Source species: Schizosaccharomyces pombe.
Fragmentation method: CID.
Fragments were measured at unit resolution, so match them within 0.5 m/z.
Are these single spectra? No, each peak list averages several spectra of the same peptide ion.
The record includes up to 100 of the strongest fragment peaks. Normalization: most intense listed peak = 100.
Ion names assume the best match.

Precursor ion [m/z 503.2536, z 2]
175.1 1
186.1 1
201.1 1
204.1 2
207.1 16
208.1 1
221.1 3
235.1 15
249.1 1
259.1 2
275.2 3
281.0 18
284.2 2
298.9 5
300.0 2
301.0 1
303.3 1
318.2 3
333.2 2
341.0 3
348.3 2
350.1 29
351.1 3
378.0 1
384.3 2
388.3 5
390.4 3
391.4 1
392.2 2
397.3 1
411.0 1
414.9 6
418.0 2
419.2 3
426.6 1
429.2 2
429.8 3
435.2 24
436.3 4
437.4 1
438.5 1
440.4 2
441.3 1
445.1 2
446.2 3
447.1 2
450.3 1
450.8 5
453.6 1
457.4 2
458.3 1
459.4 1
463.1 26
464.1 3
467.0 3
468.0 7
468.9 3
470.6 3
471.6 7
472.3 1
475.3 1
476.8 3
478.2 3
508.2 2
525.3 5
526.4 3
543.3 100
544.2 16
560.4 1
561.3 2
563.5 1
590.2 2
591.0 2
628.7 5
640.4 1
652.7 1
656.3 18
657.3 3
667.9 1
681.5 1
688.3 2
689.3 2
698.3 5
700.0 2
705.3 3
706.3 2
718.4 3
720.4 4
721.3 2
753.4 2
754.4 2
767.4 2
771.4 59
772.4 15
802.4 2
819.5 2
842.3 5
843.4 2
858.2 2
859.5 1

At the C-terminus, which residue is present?
K, that is, lysine.

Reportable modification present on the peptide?
Modifications to report: none.

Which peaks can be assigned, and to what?
y3	318.2
y4	446.2
y5	543.3
y6	656.3
y7	771.4
b2	235.1
b3	350.1
b4	463.1
y7-H2O	753.4
y7-NH3	754.4
b4-H2O	445.1
a2	207.1
a4	435.2
b3 M+1	351.1
b4 M+1	464.1
y5 M+1	544.2
y6 M+1	657.3
y7 M+1	772.4

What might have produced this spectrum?
YADLPQNGK 99%

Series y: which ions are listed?
y3, y4, y5, y6 and y7.

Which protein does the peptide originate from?
Glutamine synthetase (gln1, Q09179), residues 19 to 27.

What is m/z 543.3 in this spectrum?
Peak at m/z 543.3, assigned y5: the last 5 residues (PQNGK), charge 1+.

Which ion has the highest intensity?
The ion observed at m/z 543.3 is y5. It represents the last 5 residues (PQNGK), charge 1+.